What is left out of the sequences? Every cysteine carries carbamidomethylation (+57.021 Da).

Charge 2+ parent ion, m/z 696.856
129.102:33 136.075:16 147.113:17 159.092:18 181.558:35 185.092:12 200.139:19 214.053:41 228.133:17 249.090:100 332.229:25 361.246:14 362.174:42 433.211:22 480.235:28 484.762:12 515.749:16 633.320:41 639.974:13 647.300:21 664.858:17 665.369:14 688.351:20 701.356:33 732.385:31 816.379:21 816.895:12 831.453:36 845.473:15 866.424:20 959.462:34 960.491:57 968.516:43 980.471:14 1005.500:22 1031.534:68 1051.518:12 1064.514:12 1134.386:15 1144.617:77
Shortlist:
#1 TM(ox)LAENNLETLK (prob. 99%)
Modifications: oxidation on M2; Formula: C58H101N15O22S; Calculated mass: 1391.6966 Da; Bonds covered: 6 of 11; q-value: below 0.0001; Source protein: Caspase-8 (Casp8, O89110); Neutral mass: 1391.697 Da
Peak assignments:
* 249.090 = b2
* 1144.617 = y10
* 1031.534 = y9
* 960.491 = y8
* 362.174 = b3
* 831.453 = y7
* 129.102 = y1-H2O
* 433.211 = b4
* 200.139 = int NL-CO
* 147.113 = y1
* 664.858 = precursor-CH4SO^2+
* 228.133 = int NL
* 361.246 = y3
* 185.092 = b2-CH4SO

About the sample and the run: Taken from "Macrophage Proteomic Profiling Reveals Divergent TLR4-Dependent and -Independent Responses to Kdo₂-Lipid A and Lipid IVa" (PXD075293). The sample derives from Mus musculus. Sample details: strain: immortalized bone-marrow-derived macrophages (iBMDM); material: cells; genotype: wild type; treatment: Pam3CSK4 priming then transfected Kdo2-lipid A (double stimulation); time: 6 h priming then 24 h transfection. Enzyme: trypsin. Acquired on LTQ Orbitrap Elite with HCD.